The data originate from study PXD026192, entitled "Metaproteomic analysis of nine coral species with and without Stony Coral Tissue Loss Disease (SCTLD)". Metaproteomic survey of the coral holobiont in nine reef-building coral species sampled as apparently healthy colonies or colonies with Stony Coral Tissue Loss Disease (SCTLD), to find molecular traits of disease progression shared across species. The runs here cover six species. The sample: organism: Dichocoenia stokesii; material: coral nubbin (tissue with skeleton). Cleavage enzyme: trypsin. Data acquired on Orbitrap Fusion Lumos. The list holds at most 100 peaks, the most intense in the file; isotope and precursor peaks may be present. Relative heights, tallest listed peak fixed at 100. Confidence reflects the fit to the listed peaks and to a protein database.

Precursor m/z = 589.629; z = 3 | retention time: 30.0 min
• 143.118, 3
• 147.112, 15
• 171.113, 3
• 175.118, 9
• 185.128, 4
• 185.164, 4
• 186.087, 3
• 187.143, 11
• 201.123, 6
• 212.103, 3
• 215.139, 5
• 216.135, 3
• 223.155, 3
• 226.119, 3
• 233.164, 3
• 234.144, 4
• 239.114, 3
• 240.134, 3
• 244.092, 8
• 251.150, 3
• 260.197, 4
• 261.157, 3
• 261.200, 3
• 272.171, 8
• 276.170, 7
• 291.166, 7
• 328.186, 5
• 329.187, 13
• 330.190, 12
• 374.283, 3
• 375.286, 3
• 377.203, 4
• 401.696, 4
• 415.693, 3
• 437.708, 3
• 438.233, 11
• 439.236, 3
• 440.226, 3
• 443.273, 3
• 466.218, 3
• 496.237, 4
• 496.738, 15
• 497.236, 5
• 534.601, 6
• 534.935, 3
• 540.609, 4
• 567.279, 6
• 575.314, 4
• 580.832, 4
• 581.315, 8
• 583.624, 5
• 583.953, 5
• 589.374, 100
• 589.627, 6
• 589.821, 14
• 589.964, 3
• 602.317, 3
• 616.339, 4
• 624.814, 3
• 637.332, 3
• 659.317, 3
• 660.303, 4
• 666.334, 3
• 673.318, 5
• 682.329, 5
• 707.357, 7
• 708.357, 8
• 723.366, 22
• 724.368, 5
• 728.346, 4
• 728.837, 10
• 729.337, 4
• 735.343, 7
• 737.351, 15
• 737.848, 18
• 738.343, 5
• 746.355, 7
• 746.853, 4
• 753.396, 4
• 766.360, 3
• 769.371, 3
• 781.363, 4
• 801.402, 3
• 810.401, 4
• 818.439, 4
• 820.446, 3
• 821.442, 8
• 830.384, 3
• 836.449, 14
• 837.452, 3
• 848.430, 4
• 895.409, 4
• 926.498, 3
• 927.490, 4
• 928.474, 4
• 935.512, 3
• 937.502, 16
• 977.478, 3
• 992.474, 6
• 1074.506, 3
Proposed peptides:
* FKQDSSHTIGVEFGSK (99%)
Formula: C78H119N21O26
Theoretical neutral mass: 1765.8635 Da
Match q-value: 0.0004
Neutral mass: 1765.865 Da
Order taken from the database: S5-H7
Identified fragments: 147.112 [y1], 234.144 [y2], 291.166 [y3], 438.233 [y4], 567.279 [y5], 666.334 [y6], 723.366 [y7], 836.449 [y8], 937.502 [y9], 624.814 [y12(2+)], 682.329 [y13(2+)], 746.355 [y14(2+)], 810.401 [y15(2+)], 276.170 [b2], 830.384 [b7], 415.693 [b7(2+)], 466.218 [b8(2+)], 216.135 [y2-H2O], 818.439 [y8-H2O], 673.318 [y13-H2O(2+)], 737.351 [y14-H2O(2+)], 737.848 [y14-NH3(2+)], 801.402 [y15-H2O(2+)], 583.624 [parent-H2O(3+)], 589.627 [parent(3+)], 439.236 [y4 isotope], 583.953 [parent-H2O(3+) isotope], 589.964 [parent(3+) isotope], 724.368 [y7 isotope], 738.343 [y14-NH3(2+) isotope], 746.853 [y14(2+) isotope], 837.452 [y8 isotope]